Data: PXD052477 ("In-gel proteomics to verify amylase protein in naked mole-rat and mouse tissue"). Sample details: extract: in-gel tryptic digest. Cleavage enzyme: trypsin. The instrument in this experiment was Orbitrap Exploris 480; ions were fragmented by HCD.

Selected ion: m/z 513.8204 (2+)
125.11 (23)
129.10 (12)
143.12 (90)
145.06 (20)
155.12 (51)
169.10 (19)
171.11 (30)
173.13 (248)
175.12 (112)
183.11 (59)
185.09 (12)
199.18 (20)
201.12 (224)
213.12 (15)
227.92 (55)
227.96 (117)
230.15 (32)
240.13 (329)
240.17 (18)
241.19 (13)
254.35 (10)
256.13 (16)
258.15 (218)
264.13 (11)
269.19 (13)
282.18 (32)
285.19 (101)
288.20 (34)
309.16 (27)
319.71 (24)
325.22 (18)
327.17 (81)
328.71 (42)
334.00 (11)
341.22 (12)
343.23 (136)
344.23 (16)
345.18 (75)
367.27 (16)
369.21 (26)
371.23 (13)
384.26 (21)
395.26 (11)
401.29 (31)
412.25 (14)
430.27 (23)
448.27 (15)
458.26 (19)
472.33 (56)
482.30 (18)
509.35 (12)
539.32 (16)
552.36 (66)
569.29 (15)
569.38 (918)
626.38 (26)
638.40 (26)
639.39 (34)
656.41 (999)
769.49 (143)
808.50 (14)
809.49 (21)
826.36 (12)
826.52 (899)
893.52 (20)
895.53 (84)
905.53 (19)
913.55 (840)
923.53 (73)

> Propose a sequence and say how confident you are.
  LSGLSPALLR (very high, 99%)

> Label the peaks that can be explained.
175.12	y1
288.20	y2
401.29	y3
472.33	y4
569.38	y5
285.19	y5^2
656.41	y6
328.71	y6^2
769.49	y7
826.52	y8
913.55	y9
201.12	b2
258.15	b3
371.23	b4
458.26	b5
384.26	y3-NH3
552.36	y5-NH3
638.40	y6-H2O
639.39	y6-NH3
319.71	y6-H2O^2
808.50	y8-H2O
809.49	y8-NH3
895.53	y9-H2O
448.27	y9-H2O^2
183.11	b2-H2O
240.13	b3-H2O
173.13	a2
230.15	a3
343.23	a4
430.27	a5
143.12	int(GL-CO)
145.06	int(SG)
169.10	int(PA)
171.11	int(GL)
185.09	int(SP)
256.13	int(SPA)
282.18	int(PAL)
345.18	int(SGLS)
369.21	int(LSPA)
395.26	int(PALL)

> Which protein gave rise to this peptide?
Succinate-semialdehyde dehydrogenase (Aldh5a1, A0AAX6PBK3, Heterocephalus glaber), residues 30 to 39.

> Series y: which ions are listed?
y1, y2, y3, y4, y5, y6, y7, y8 and y9.